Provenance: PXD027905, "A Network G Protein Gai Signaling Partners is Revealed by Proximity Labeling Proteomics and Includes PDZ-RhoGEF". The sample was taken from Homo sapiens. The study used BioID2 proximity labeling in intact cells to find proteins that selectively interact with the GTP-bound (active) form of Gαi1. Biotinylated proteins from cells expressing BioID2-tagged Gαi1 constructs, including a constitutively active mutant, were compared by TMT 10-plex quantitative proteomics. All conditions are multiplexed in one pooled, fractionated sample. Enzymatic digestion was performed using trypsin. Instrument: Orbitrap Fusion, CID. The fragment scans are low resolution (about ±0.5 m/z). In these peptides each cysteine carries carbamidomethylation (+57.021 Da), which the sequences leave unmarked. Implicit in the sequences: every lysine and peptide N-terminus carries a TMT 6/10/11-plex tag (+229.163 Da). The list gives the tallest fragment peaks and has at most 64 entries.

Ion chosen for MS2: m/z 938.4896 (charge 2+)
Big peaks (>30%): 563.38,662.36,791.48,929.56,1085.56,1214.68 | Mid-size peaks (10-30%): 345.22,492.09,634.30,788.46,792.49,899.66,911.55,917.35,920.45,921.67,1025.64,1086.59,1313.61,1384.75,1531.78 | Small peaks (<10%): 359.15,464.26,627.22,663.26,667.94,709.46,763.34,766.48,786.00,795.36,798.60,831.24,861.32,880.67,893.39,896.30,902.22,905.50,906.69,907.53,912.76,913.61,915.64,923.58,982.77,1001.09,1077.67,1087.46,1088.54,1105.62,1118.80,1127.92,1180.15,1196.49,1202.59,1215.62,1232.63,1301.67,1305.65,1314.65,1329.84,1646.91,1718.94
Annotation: 359.15 y3 +ALR, 788.46 y7, 917.35 y8 +E, 1085.56 y10 +PA, 1214.68 y11 +E, 1313.61 y12 +V, 1384.75 y13 +A, 1531.78 y14 +F, 766.48 y14++, 345.22 b1 +D, 492.09 b2 +F, 563.38 b3 +A, 662.36 b4 +V, 791.48 b5 +E, 1088.54 b8 +PAE, 1202.59 b9 +N, 1301.67 b10 +V, 464.26 a2, 634.30 a4, 763.34 a5, 929.56 parent-H2O++, 663.26 b4 iso1, 792.49 b5 iso1, 1086.59 y10 iso1, 1215.62 y11 iso1, 1314.65 y12 iso1
Sequences that fit: {"DFAVEPAENVSEALR": "99%"}
Precursor error: +3.7 ppm
Intensity explained: 66%
Cleavages seen: 10 of 14
Protein match: NHS-like protein 1 (NHSL1, Q5SYE7)
Observed mass: 1874.965 Da
Order taken from the database: P6-A7, S11-E12, A13-R15